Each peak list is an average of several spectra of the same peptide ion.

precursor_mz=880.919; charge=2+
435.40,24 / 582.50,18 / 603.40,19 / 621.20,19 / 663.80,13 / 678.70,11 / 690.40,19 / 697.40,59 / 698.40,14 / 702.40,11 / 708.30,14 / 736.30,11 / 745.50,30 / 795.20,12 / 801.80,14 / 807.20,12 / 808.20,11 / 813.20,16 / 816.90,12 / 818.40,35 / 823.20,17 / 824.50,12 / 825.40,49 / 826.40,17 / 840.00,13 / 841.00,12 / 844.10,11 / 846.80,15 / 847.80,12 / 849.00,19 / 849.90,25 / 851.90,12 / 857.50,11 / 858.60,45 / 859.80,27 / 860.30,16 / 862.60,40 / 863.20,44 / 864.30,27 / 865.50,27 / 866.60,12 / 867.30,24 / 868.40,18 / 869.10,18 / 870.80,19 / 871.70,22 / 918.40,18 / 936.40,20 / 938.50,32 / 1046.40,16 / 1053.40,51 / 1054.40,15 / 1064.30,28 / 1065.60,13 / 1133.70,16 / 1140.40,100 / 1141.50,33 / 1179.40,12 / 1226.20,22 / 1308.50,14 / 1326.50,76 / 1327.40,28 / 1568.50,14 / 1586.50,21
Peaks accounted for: y3 or b4 435.40; y4 582.50; b5 621.20; y10(2+) 663.80; b6-18 690.40; y5 697.40; y5 13C 698.40; b6 708.30; y11(2+) 745.50; y12(2+) 801.80; b7 823.20; y6 825.40; y6 13C 826.40; precursor-18(2+) 871.70; b8-18 918.40; b8 936.40; y7 938.50; b9-18 1046.40; y8 1053.40; y8 13C 1054.40; b9 1064.30; y9 1140.40; y9 13C 1141.50; b10 1179.40; b11-18 or y10-18 1308.50; y10 or b11 1326.50; b13 1586.50
Call: GTLYWSDLQDM(+15.99)FLR, probability 0.99
Calculated mass: 1759.8240 Da
Intensity explained: 52%
Protein match: Transferrin receptor protein 2 (Tfr2, B2GUY2)
Protein positions: 128-141
Stretches of unproven order: G1-T2, M11-L13

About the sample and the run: Sample species: Rattus norvegicus. Tandem mass spectra were obtained by CID. The fragment scans are low resolution (about ±0.5 m/z).